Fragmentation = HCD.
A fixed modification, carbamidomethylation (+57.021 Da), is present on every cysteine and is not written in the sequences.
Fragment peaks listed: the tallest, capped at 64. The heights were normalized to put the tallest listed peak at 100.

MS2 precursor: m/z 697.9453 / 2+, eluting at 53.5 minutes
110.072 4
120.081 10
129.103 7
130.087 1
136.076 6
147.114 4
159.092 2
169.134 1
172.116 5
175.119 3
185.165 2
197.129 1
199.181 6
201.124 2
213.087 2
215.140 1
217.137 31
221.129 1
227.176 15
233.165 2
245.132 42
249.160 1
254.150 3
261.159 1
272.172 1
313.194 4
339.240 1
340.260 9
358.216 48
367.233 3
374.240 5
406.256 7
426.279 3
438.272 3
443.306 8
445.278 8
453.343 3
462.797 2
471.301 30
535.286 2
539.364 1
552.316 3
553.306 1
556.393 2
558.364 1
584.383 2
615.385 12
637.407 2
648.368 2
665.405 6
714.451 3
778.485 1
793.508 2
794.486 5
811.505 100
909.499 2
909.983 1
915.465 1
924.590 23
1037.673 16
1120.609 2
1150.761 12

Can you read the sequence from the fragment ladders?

At charge 2+, a precursor m/z of 697.9453 gives a neutral mass of 1393.876 Da.

Reading the y ions from the C-terminus, with water plus a proton (19.018) as the start:
y1 147.114: +128.096 = K
y3 374.240: +227.126 = a gap consistent with A + R, or L/I + N, or Q + V
y4 445.278: +71.038 = A
y5 558.364: +113.086 = L/I
y6 615.385: +57.021 = G
y7 714.451: +99.066 = V
y8 811.505: +97.054 = P
y9 924.590: +113.085 = L/I
y10 1037.673: +113.083 = L/I
y11 1150.761: +113.088 = L/I
MH+ exceeds the last y ion by 244.12, corresponding to a gap consistent with F + P, or L/I + M

Stepping through the b ions from the N-terminus, beginning from a proton (1.007):
b2 245.132: +244.125 = a gap consistent with F + P, or L/I + M
b3 358.216: +113.084 = L/I
b4 471.301: +113.085 = L/I
b5 584.383: +113.082 = L/I

What the steps support is [244.125]LLLPVGLA[227.126]K; they leave the rest open. L = Leu or Ile.

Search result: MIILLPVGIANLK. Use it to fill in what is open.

244.125: MI, 244.125 by calculation
227.126: NL, 227.127 by calculation
The peptide's calculated mass is 1393.873 Da.

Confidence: 0.99
Peak annotations:
- y(1), 147.114
- y(3), 374.240
- y(4), 445.278
- y(5), 558.364
- y(6), 615.385
- y(7), 714.451
- y(8), 811.505
- y(8)²⁺, 406.256
- y(9), 924.590
- y(9)²⁺, 462.797
- y(10), 1037.673
- y(11), 1150.761
- b(2), 245.132
- b(3), 358.216
- b(4), 471.301
- b(5), 584.383
- y(1)-H2O, 129.103
- y(1)-NH3, 130.087
- y(8)-NH3, 794.486
- a(2), 217.137
- a(4), 443.306
- a(5), 556.393
- int(PV-CO), 169.134
- int(PV), 197.129
- int(II-CO), 199.181
- int(II), 227.176
- int(PVG), 254.150
- int(IIL), 340.260
- int(LPVG), 367.233
- int(PVGIA), 438.272
- int(IILL), 453.343
- int(PVGIAN), 552.316